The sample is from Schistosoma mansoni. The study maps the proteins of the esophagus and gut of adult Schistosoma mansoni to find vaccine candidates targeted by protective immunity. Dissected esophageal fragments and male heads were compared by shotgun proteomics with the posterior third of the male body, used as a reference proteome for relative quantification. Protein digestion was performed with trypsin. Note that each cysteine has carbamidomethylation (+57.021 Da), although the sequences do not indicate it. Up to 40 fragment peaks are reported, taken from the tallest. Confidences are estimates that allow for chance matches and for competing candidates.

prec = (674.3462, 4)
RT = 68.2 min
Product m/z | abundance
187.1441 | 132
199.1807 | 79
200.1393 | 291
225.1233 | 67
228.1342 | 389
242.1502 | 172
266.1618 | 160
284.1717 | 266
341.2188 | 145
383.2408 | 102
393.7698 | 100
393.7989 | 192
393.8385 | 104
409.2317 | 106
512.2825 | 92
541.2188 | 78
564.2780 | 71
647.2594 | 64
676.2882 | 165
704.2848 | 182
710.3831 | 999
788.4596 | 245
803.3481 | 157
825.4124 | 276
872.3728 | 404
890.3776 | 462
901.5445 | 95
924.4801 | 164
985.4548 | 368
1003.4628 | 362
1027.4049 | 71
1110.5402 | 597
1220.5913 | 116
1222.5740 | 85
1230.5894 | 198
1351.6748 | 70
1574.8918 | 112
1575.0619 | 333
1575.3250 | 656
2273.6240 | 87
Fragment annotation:
m/z 200.1393: internal LN-CO
m/z 228.1342: internal LN
m/z 242.1502: internal IQ
m/z 266.1618: y2-H2O
m/z 284.1717: y2
m/z 341.2188: internal ILN
m/z 383.2408: y3
m/z 512.2825: y4
m/z 541.2188: b5
m/z 564.2780: internal PTEVH
m/z 676.2882: a6
m/z 704.2848: b6
m/z 710.3831: y6
m/z 803.3481: b7
m/z 825.4124: y7
m/z 872.3728: b8-H2O
m/z 890.3776: b8
m/z 924.4801: y8
m/z 985.4548: b9-H2O
m/z 1003.4628: b9
m/z 1110.5402: y10
m/z 1220.5913: y11-H2O
m/z 1230.5894: b11
m/z 1351.6748: y12
Matches:
1) GVSHCYVSILNIIQGEVDPTEVHK 99%
Mods: only the fixed ones
Formula: C118H188N32O38S
Calculated mass: 2693.3483 Da
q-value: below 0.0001
Protein match: Tubulin gamma chain (A0A3Q0KEB3)
Neutral mass: 2693.356 Da
Stretches of unproven order: G1-C5, L10-N11, I13-Q14, G15-E16, P19-T20, H23-K24